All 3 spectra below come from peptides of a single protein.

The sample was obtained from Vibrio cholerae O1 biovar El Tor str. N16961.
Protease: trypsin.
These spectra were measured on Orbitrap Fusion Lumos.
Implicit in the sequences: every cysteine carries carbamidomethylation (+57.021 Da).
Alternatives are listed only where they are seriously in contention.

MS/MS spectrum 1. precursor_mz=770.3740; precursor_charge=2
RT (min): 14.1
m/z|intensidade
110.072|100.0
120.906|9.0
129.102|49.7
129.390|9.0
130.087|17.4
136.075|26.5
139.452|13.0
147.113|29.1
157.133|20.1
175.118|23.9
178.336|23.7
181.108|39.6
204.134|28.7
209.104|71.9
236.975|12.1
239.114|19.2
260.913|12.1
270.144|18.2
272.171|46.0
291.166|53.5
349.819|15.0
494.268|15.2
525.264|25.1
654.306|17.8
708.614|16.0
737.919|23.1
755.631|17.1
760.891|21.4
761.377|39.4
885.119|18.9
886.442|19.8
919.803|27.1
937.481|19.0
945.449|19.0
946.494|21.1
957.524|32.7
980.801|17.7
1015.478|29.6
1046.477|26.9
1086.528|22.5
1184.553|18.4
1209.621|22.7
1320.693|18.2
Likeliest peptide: VGVTHTQYEAYSGK
Match confidence: almost certain
Matched peaks:
mz,ion
110.07,H immonium
129.10,a(2)
130.09,y(1)-NH3
136.08,Y immonium
147.11,y(1)
204.13,y(2)
239.11,TH internal
291.17,y(3)
494.27,b(5)
525.26,y(5)
654.31,y(6)
761.38,prec-H2O^2+
886.44,b(8)
945.45,y(8)
1015.48,b(9)
1046.48,y(9)
1086.53,b(10)

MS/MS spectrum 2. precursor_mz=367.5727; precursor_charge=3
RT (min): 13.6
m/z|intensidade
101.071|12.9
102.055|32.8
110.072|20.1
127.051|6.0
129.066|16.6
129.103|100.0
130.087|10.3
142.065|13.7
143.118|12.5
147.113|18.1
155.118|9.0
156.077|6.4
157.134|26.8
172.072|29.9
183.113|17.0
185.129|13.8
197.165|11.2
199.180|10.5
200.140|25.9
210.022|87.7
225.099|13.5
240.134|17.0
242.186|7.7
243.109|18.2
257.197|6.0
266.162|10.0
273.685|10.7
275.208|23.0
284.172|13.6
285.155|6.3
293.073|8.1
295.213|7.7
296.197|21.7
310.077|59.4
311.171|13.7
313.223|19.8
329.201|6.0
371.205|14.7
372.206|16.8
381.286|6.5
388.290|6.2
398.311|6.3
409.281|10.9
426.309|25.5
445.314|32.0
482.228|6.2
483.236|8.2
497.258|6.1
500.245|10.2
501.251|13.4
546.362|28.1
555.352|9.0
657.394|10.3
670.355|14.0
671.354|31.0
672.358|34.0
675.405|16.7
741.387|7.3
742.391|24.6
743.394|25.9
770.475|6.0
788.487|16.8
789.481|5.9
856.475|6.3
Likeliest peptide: KALLETGLKK
Match confidence: almost certain
Matched peaks:
mz,ion
102.06,E immonium
129.10,y(1)-H2O
130.09,y(1)-NH3
147.11,y(1)
183.11,b(2)-NH3
200.14,b(2)
257.20,y(2)-H2O
273.69,y(5)^2+
275.21,y(2)
295.21,b(3)-H2O
296.20,b(3)-NH3
313.22,b(3)
329.20,y(6)-H2O^2+
388.29,y(3)
398.31,a(4)
409.28,b(4)-NH3
426.31,b(4)
445.31,y(4)
546.36,y(5)
555.35,b(5)
657.39,y(6)-H2O
675.41,y(6)
770.48,y(7)-H2O
788.49,y(7)
Probable second peptide in the scan: AGNLAGLESHK, 3+, precursor 366.20. Ions: b(2) 129.07, b(3) 243.11, y(2) 284.17, y(3) 371.21, y(4) 500.25, y(6) 670.36, y(7) 741.39

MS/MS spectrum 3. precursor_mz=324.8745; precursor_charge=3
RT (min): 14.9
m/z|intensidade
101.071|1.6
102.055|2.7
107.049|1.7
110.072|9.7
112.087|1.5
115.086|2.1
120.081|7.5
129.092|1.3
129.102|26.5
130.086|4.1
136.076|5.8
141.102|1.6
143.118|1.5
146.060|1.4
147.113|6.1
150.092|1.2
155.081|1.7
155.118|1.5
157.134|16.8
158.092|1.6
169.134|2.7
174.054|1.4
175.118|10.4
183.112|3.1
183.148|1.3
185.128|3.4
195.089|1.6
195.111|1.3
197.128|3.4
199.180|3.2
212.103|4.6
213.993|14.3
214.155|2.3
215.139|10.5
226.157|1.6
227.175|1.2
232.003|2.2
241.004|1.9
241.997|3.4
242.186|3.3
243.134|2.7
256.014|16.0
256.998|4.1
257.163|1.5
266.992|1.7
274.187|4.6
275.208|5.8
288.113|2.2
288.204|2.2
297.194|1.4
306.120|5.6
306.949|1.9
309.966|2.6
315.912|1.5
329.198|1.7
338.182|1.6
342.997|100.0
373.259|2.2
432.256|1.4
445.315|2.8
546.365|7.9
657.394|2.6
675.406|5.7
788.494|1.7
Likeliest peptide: ALLETGLKK
Match confidence: almost certain
Matched peaks:
mz,ion
102.06,E immonium
129.10,y(1)-H2O
130.09,y(1)-NH3
147.11,y(1)
157.13,a(2)
185.13,b(2)
275.21,y(2)
329.20,y(6)-H2O^2+
445.32,y(4)
546.37,y(5)
657.39,y(6)-H2O
675.41,y(6)
788.49,y(7)

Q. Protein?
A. Accessory colonization factor AcfA (VC_0844, H9L4S5).

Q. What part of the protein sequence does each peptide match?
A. VGVTHTQYEAYSGK (131-144), KALLETGLKK (160-169), ALLETGLKK (161-169).

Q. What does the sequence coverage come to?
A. 24 out of 215 residues (11%).